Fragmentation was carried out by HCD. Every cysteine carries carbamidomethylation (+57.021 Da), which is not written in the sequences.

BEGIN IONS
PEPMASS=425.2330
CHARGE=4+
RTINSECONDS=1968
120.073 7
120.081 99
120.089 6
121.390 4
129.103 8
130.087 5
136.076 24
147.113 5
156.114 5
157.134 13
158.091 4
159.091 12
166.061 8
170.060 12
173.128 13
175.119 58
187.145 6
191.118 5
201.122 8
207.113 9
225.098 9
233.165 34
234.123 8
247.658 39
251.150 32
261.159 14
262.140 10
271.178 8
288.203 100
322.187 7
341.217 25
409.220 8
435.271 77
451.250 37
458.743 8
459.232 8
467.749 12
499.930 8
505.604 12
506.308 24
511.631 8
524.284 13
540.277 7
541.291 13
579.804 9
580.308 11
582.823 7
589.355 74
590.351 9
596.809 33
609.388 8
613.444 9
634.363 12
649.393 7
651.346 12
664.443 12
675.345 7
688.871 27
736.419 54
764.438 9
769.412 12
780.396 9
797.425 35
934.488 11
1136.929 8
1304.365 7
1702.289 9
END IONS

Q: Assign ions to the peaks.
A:
- immonium F, 120.081
- immonium Y, 136.076
- a2+, 157.134
- y1-NH3+, 158.091
- int. SL-CO, 173.128
- y1+, 175.119
- int. SL, 201.122
- int. HS, 225.098
- int. FL-CO, 233.165
- int. LH, 251.150
- int. FL, 261.159
- y2-NH3+, 271.178
- y2+, 288.203
- b3+, 322.187
- b4+, 409.220
- y3+, 435.271
- b8++, 451.250
- y7-NH3++, 459.232
- y7++, 467.749
- y4+, 506.308
- y9-H2O++, 579.804
- y9-H2O++ isotope, 580.308
- b10++, 596.809
- y5+, 634.363
- b6+, 651.346
- y11++, 688.871
- b7+, 764.438
- y6+, 797.425
- y7+, 934.488

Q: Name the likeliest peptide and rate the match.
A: ALHSLELHYQAFLR
Confidence: near certain, 99%

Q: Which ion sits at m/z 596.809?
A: Peak m/z 596.809 -> b10++: the first 10 residues (ALHSLELHYQ), charge 2+.